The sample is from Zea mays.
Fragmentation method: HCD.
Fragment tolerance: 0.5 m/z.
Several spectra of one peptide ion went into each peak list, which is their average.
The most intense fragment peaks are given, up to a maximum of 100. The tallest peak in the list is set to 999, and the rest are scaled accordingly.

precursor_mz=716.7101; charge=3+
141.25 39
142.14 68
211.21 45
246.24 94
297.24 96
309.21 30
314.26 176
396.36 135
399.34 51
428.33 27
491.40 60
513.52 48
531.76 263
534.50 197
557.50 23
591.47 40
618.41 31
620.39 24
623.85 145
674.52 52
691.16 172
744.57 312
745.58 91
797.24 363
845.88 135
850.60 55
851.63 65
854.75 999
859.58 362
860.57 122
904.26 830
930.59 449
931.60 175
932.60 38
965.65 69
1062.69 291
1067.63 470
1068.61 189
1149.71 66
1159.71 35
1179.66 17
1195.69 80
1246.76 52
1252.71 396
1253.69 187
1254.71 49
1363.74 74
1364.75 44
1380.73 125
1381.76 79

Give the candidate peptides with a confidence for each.
NNLVDVLQGQHADASQLVAR
Confidence in the match: firm

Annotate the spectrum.
* 211.21 = b2-H2O
* 246.24 = y2
* 314.26 = a3
* 399.34 = y11^3
* 531.76 = y15^3
* 534.50 = y10^2
* 691.16 = y13^2
* 744.57 = y7
* 745.58 = y7 13C
* 797.24 = y15^2
* 845.88 = b16^2 or y16-H2O^2
* 854.75 = y16^2
* 859.58 = y8
* 860.57 = y8 13C
* 904.26 = y17^2
* 930.59 = y9
* 931.60 = y9 13C
* 1067.63 = y10
* 1068.61 = y10 13C
* 1195.69 = y11
* 1252.71 = y12
* 1253.69 = y12 13C
* 1363.74 = y13-NH3
* 1364.75 = y13-NH3 13C
* 1380.73 = y13
* 1381.76 = y13 13C

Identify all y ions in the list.
y2, y7, y8, y9, y10, y11, y12, y13, y15, y16 and y17.

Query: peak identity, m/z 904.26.
That peak, m/z 904.26, is y17^2: the last 17 residues (VDVLQGQHADASQLVAR), charge 2+.